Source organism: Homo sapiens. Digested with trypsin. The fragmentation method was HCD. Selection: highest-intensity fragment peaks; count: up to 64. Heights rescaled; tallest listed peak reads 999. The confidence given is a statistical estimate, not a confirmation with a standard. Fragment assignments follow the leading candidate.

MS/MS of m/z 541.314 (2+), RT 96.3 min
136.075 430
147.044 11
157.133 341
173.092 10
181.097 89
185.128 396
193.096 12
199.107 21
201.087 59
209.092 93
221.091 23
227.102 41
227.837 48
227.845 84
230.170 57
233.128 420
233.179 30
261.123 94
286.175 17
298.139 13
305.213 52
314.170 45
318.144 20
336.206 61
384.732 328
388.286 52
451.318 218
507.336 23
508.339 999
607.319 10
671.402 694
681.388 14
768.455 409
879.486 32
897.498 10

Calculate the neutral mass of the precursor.
The expression (m/z − 1.00728) × 2 evaluates to 1080.613 Da.

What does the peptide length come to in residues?
It has 7 residues.

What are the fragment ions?
| m/z | ion |
|---|---|
| 451.32 | y1 |
| 508.34 | y2 |
| 671.40 | y3 |
| 768.46 | y4 |
| 384.73 | y4^2+ |
| 897.50 | y5 |
| 185.13 | b2 |
| 314.17 | b3 |
| 879.49 | y5-H2O |
| 157.13 | a2 |
| 286.18 | a3 |
| 173.09 | internal AE-CO |
| 193.10 | internal YG-CO |
| 199.11 | internal EP-CO |
| 201.09 | internal AE |
| 209.09 | internal EP-H2O |
| 221.09 | internal YG |
| 227.10 | internal EP |
| 233.13 | internal PY-CO |
| 261.12 | internal PY |
| 298.14 | internal AEP |
| 318.14 | internal PYG |
| 136.08 | imm(Y) |
| 305.21 | tag ion |

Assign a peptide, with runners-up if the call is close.
LAEPYGK(+304.21)
Confidence: high, 98%
Competing matches: nothing close

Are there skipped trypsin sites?
No missed sites.

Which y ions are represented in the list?
y1, y2, y3, y4 and y5.